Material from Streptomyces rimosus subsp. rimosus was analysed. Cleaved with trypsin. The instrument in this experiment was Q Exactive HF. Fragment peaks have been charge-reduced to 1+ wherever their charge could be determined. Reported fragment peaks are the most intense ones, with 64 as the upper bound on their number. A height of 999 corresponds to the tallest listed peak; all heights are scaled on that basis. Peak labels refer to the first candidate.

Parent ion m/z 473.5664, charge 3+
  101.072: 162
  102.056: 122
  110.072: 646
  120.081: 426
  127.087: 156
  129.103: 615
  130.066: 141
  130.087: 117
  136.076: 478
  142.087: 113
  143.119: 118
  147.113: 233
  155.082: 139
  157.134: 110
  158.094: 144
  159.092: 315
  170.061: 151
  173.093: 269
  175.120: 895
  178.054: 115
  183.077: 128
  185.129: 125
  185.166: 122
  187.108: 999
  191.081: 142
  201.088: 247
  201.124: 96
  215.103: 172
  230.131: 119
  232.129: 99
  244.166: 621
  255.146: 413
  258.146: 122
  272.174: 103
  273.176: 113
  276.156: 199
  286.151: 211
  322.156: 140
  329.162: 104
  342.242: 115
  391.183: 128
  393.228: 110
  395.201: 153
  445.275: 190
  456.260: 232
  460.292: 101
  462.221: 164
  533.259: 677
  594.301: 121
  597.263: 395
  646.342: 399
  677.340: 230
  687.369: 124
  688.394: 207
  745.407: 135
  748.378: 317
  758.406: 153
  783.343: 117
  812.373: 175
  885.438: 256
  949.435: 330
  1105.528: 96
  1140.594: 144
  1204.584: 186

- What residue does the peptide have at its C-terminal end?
  It is arginine (R).

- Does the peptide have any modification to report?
  Yes, it is modified: oxidation on M8.

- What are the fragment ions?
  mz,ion
187.108,a2
175.120,y1
110.072,imm. H
120.081,imm. F
949.435,y9
748.378,y8-64
885.438,y9-64
677.340,y7-64
1204.584,y12
812.373,y8
215.103,b2
1140.594,y12-64
158.094,y1-17
594.301,y6
393.228,y3
1105.528,y11

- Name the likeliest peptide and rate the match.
  1. DVVGVHAM(ox)GSGFAR, probability 0.99

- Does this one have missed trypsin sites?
  No site was missed.